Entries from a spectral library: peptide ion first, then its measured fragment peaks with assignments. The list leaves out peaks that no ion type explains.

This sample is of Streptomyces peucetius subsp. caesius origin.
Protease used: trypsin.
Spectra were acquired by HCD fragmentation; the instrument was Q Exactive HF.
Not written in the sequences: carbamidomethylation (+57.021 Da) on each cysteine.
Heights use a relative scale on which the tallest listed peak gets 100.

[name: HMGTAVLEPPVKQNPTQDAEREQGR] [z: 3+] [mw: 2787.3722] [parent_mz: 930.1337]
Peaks
241.111|17 = a2
269.107|72 = b2
308.117|14 = b3-H2O
326.128|5 = b3
360.199|9 = y3
409.166|9 = b4-H2O
422.276|5 = int. PPVK
423.216|9 = y7²⁺
427.178|8 = b4
470.221|4 = a5
471.232|4 = y4-H2O
480.205|9 = b5-H2O
489.244|4 = y4
498.214|15 = b5
569.286|6 = a6
597.280|19 = b6
645.344|7 = y5
710.364|17 = b7
828.906|4 = y14²⁺
839.410|25 = b8
845.423|18 = y7
918.449|6 = b9-H2O
924.132|8 = parent-H2O³⁺
924.458|16 = parent-NH3³⁺
926.968|6 = y16²⁺
966.490|7 = y17-H2O²⁺
966.983|18 = y17-NH3²⁺
975.496|100 = y17²⁺
1031.004|7 = y18-H2O²⁺
1040.007|19 = y18²⁺
1096.557|26 = y19²⁺
1146.103|15 = y20²⁺
1181.614|17 = y21²⁺
1251.636|6 = y23-H2O²⁺
1252.133|13 = y23-NH3²⁺
1260.646|51 = y23²⁺
1286.620|4 = y11
1326.169|23 = y24²⁺
ID confidence: 0.99

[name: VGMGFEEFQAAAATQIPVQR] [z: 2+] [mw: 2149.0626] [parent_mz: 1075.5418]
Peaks
175.119|15 = y1
177.103|4 = int. GF-CO
205.098|5 = int. GF
246.090|3 = int. GMG
259.094|4 = int. EE
276.134|4 = int. FQ
277.119|5 = int. FE
286.152|5 = y2-NH3
303.177|5 = y2
325.188|3 = int. PVQ
334.140|5 = int. GFE
336.140|2 = int. MGF
387.166|2 = int. EFQ-H2O
388.150|3 = int. FEE-H2O
393.160|3 = int. GMGF
402.247|2 = y3
405.174|3 = int. EFQ
406.161|7 = int. FEE
463.186|4 = int. GFEE
464.236|4 = a5
482.274|12 = y4-NH3
492.226|3 = b5
499.299|100 = y4
603.259|5 = b6-H2O
612.382|12 = y5
732.302|2 = b7-H2O
740.446|9 = y6
750.314|4 = b7
841.488|21 = y7
912.528|25 = y8
983.565|35 = y9
1054.604|44 = y10
1125.640|44 = y11
1235.684|4 = y12-H2O
1253.698|29 = y12
1400.766|28 = y13
1512.786|2 = y14-NH3
1529.811|14 = y14
1641.836|3 = y15-NH3
1658.843|9 = y15
ID confidence: 0.99

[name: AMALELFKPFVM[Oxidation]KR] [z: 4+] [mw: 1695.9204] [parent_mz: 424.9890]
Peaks
120.081|53 = Imm-F
175.090|92 = a2
175.119|28 = y1
203.084|23 = b2
314.169|12 = int. ALE
386.253|13 = y3-CH4SO
397.223|28 = y6²⁺
461.266|15 = y7²⁺
534.809|11 = y8²⁺
549.315|15 = y4
623.865|13 = y10-CH4SO²⁺
655.866|15 = y10²⁺
712.416|13 = y11²⁺
729.442|100 = y6-CH4SO
793.438|99 = y6
857.535|11 = y7-CH4SO
921.533|10 = y7
ID confidence: 0.99

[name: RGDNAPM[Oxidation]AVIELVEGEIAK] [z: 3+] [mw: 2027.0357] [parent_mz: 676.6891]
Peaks
147.113|14 = y1
185.165|12 = int. VI-CO
187.071|7 = int. EG
201.124|7 = y2-NH3
213.160|7 = int. VI
215.139|15 = int. IE-CO
218.150|23 = y2
229.118|10 = int. VE
243.134|30 = int. IE
245.095|27 = int. PM[Oxidation]
300.155|11 = int. GEI
306.149|45 = b6²⁺
329.156|7 = b3
331.234|18 = y3
342.203|9 = int. VIE
356.217|8 = int. IEL
379.666|56 = b7²⁺
406.673|9 = b8-NH3²⁺
415.185|39 = b8²⁺
429.200|9 = int. EGEI
443.200|14 = b4
464.718|22 = b9²⁺
486.243|16 = a5
514.237|100 = b5
517.299|40 = y5
628.327|7 = y6-H2O
646.342|40 = y6
694.325|7 = b7-CH4SO
745.411|37 = y7
758.324|38 = b7
765.363|9 = b8-CH4SO
801.370|16 = a8
829.362|74 = b8
858.493|34 = y8
864.432|13 = b9-CH4SO
900.434|13 = a9
928.432|51 = b9
969.524|10 = y9-H2O
987.534|32 = y9
1041.512|10 = b10
1100.624|34 = y10
1106.555|8 = b11-CH4SO
1170.563|21 = b11
ID confidence: 0.99

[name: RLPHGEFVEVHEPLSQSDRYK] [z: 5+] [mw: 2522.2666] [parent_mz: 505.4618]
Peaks
175.119|33 = b3-H2O²⁺
252.656|40 = b4²⁺
270.192|18 = b2
281.167|25 = b5²⁺
345.687|58 = b6²⁺
366.176|20 = int. EVH
367.246|23 = b3
405.225|28 = int. LPHG
419.221|84 = b7²⁺
434.565|35 = b11³⁺
466.276|22 = y3
468.760|32 = b8²⁺
477.577|16 = b12³⁺
477.912|21 = b12³⁺ iso1
509.930|20 = b13³⁺
510.264|25 = b13³⁺ iso1
533.278|100 = b9²⁺
547.285|28 = y9²⁺
581.305|16 = y4
582.812|15 = b10²⁺
583.314|19 = b10²⁺ iso1
668.339|59 = y5
690.366|18 = b6
779.361|15 = y6-NH3
796.388|20 = y6
883.426|41 = y7
996.505|13 = y8
1065.548|15 = b9
ID confidence: 0.99

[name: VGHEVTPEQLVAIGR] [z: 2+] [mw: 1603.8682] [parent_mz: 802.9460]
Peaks
129.103|37 = a2
157.097|4 = b2
158.093|6 = y1-NH3
175.119|24 = y1
195.087|10 = int. GH
232.141|12 = y2
239.113|7 = int. HE-CO
249.097|8 = int. HE-H2O
267.109|24 = int. HE
276.145|7 = b3-H2O
294.156|47 = b3
324.130|14 = int. GHE
345.224|5 = y3
348.167|8 = int. HEV-H2O
366.178|5 = int. HEV
395.204|14 = a4
416.265|12 = y4
423.199|54 = b4
494.275|12 = a5
515.329|4 = y5
522.266|29 = b5
595.313|5 = b11²⁺
605.304|10 = b6-H2O
623.316|15 = b6
724.895|9 = y13²⁺
753.402|5 = y14²⁺
756.470|11 = y7
793.932|7 = parent-H2O²⁺
982.568|100 = y9
1083.615|62 = y10
1182.683|46 = y11
1293.717|5 = y12-H2O
1311.728|34 = y12
ID confidence: 0.99